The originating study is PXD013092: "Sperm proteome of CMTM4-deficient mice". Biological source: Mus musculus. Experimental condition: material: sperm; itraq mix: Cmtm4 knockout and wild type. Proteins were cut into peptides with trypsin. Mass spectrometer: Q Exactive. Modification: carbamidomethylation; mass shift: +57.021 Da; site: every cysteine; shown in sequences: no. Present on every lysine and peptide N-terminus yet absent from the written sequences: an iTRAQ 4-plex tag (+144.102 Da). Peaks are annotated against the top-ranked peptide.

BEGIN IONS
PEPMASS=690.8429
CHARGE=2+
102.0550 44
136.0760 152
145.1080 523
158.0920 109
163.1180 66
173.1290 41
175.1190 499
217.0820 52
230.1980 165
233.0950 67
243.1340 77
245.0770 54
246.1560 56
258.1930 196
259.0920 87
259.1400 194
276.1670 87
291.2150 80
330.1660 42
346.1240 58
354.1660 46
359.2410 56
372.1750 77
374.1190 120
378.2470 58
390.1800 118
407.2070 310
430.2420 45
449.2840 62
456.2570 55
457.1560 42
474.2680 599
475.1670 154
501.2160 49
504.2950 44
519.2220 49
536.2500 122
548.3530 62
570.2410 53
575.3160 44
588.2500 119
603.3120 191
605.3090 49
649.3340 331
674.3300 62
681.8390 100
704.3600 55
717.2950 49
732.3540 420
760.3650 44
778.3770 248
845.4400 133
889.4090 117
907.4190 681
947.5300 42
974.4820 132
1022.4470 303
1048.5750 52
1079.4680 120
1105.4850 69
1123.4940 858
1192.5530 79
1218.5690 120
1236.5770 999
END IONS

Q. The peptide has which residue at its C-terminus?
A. Residue: arginine (R).

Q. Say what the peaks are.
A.
175.12,y1 +R
276.17,y2 +T
407.21,y3 +M
536.25,y4 +E
649.33,y5 +I
778.38,y6 +E
907.42,y7 +E
1022.45,y8 +D
1123.49,y9 +T
258.19,b1 +L
359.24,b2 +T
474.27,b3 +D
603.31,b4 +E
732.35,b5 +E
845.44,b6 +I
974.48,b7 +E
158.09,y1-NH3
259.14,y2-NH3
390.18,y3-NH3
519.22,y4-NH3
760.37,y6-H2O
889.41,y7-H2O
1105.49,y9-H2O
456.26,b3-H2O
230.20,a1
575.32,a4
704.36,a5
681.84,parent-H2O^2
217.08,int(TD)
233.10,int(MT)
243.13,int(EI)
245.08,int(DE)
259.09,int(EE)
346.12,int(TDE)
354.17,int(EEI-H2O)
372.18,int(EEI)
374.12,int(DEE)
475.17,int(TDEE)
501.22,int(EEIE)
102.06,immonium E
145.11,intact tag

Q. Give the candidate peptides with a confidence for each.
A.
1) LTDEEIEMTR - confident

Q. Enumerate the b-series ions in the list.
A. b1, b2, b3, b4, b5, b6 and b7.

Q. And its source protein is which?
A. Mitochondrial-processing peptidase subunit alpha (Pmpca, Q9DC61), residues 175 to 184.

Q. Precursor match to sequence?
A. Against the calculated m/z of 690.8435, the error is -0.9 ppm.